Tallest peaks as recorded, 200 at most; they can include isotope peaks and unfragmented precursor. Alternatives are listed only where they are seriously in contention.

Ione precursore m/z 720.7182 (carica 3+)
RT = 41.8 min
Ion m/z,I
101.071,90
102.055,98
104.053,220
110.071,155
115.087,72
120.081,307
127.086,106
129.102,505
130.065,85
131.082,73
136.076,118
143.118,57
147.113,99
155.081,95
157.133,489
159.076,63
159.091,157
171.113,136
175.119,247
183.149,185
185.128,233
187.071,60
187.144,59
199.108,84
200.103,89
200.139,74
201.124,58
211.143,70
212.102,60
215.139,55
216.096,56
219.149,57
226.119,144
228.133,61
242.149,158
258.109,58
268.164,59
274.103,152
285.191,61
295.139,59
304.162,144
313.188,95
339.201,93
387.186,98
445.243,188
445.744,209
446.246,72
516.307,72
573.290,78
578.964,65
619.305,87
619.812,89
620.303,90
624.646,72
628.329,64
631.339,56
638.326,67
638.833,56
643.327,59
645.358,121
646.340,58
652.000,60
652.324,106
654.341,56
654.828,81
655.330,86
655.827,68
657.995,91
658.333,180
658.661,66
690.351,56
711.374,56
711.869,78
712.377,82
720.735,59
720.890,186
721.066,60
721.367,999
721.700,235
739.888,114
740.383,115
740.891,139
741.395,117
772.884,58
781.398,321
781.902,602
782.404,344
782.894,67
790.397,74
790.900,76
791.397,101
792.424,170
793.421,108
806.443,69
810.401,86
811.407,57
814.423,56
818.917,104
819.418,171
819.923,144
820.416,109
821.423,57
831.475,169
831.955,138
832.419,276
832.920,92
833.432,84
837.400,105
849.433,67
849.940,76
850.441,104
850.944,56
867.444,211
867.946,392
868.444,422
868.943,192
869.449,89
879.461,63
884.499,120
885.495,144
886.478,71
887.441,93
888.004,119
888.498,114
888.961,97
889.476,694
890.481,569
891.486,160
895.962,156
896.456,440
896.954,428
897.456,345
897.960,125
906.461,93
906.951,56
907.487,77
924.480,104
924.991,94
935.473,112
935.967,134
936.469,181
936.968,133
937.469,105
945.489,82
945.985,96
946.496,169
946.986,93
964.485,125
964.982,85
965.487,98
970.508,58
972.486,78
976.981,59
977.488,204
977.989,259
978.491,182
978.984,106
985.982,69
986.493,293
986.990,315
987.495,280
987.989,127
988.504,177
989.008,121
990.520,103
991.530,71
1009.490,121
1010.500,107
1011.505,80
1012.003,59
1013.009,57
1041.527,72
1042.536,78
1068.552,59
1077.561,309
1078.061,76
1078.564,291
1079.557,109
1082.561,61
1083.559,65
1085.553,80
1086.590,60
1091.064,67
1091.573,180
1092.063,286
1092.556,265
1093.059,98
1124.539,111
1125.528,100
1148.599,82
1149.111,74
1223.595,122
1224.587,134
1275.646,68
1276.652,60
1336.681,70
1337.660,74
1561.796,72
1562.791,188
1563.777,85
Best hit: ALGAALTPQ[Deamidated]IVDSLEDRFDK
P(correct): 0.75
Runners-up: another sequence or form (0.25)
Ions assigned: 102.055 imm(E), 120.081 imm(F), 129.102 y1-H2O, 147.113 y1, 157.133 a2, 185.128 b2, 200.103 int. GAA, 242.149 b3, 313.188 b4, 772.884 y13-H2O^2, 781.902 y13^2, 782.404 y13^2 isotope, 806.443 b9-H2O, 832.419 y14^2, 832.920 y14^2 isotope, 867.444 b17-H2O^2, 867.946 b17-NH3^2, 868.444 b17-NH3^2 isotope, 868.943 b17-NH3^2 2nd isotope, 869.449 b17-NH3^2 3rd isotope, 888.961 y15^2, 924.480 y16^2, 1009.490 y8, 1010.500 y8 isotope, 1011.505 y8 2nd isotope, 1124.539 y9, 1223.595 y10, 1336.681 y11, 1562.791 y13

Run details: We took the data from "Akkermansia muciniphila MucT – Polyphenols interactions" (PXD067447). The sample derives from Akkermansia muciniphila ATCC BAA-835. The sample: strain: MucT (ATCC BAA-835); material: cells; medium: basal medium; treatment: vehicle control; time: 21 h. Cleavage enzyme: trypsin. Spectra were recorded on Orbitrap Exploris 480 using HCD fragmentation.